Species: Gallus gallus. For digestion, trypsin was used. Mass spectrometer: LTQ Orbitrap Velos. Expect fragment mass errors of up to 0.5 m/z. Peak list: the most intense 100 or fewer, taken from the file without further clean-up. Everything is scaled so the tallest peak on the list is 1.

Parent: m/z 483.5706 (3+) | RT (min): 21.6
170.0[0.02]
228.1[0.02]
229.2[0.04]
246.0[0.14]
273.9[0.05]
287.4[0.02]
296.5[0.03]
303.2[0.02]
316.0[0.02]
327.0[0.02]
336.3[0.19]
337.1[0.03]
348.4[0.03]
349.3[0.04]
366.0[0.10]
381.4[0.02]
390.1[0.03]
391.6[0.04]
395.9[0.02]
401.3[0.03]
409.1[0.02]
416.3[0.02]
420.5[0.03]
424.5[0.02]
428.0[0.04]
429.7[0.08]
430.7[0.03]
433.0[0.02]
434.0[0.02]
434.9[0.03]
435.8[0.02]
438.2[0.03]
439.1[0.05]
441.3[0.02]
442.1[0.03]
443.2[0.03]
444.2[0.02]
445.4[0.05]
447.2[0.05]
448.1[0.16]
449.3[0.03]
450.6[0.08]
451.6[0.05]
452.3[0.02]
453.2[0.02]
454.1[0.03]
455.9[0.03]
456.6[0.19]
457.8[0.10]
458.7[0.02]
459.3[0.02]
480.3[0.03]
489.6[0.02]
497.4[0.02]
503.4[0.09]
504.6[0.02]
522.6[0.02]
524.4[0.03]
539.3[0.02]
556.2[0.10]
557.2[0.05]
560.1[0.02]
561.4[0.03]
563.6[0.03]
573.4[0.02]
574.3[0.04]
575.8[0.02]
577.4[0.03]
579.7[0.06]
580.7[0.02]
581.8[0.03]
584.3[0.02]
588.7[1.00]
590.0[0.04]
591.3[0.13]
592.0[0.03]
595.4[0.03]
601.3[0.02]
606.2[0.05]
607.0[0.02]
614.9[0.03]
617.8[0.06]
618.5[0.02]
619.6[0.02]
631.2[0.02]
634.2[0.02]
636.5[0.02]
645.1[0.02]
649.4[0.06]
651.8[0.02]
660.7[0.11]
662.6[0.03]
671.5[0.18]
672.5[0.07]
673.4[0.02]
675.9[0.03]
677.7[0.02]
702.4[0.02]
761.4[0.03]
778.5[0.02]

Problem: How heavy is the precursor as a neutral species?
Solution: It is 1447.690 Da, since (m/z − 1.00728) × 3 gives that value.

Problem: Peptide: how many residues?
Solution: The peptide is 13 residues long.

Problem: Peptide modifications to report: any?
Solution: Yes. Mods: carbamidomethylation on C1 and oxidation on M5.

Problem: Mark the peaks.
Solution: 246.0 is a2; 336.3 is y6++; 416.3 is y3; 503.4 is y4; 504.6 is y4 13C; 588.7 is y11++; 671.5 is y6; 672.5 is y6 13C

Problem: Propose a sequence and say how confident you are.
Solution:
1. C(+57.02)IGNM(+15.99)GEPASLKR | firm, 99%

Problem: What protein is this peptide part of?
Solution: Vitellogenin-2 (VTG2, P02845), residues 483 to 495; number of other genes with the same peptide: 1.

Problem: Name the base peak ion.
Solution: The signal at m/z 588.7 corresponds to y11++, namely the last 11 residues (GNMGEPASLKR), charge 2+.

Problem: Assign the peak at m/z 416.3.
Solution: m/z 416.3 is assigned as y3, that is, the last 3 residues (LKR), charge 1+.